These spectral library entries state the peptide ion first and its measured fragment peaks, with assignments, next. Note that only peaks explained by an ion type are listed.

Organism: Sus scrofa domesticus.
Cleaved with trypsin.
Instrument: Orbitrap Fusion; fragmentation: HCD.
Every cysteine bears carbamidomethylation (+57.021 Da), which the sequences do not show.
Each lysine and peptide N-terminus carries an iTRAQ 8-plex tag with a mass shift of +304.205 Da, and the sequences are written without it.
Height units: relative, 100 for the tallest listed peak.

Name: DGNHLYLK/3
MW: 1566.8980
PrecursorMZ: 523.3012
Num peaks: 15
136.076 12 immonium Y
305.208 12 intact tag
356.170 8 b4-NH3++
364.683 45 b4++
420.235 21 b1
421.228 10 b5++
451.314 40 y1
477.258 8 b2
563.303 9 a3
564.399 19 y2
591.300 100 b3
700.366 10 a4
711.329 7 b4-NH3
727.464 18 y3
728.359 17 b4
Estimated probability: 99%

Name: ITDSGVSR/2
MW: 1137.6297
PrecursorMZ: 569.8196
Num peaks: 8
158.093 21 y1-NH3
175.119 78 y1
245.124 23 y2-NH3
418.292 45 b1
505.273 100 y5
620.303 20 y6
721.352 54 y7
778.421 33 b5
Estimated probability: 99%

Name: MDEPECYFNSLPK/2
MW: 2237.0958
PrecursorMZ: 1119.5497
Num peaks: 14
136.076 11 immonium Y
305.208 22 intact tag
387.133 7 internal PEC
436.248 27 b1
451.314 33 y1
548.366 100 y2
551.276 84 b2
652.323 12 a3
680.320 53 b3
748.479 8 y4
906.409 17 b5
1066.432 12 b6
1229.491 11 b7
1376.577 7 b8
Estimated probability: 99%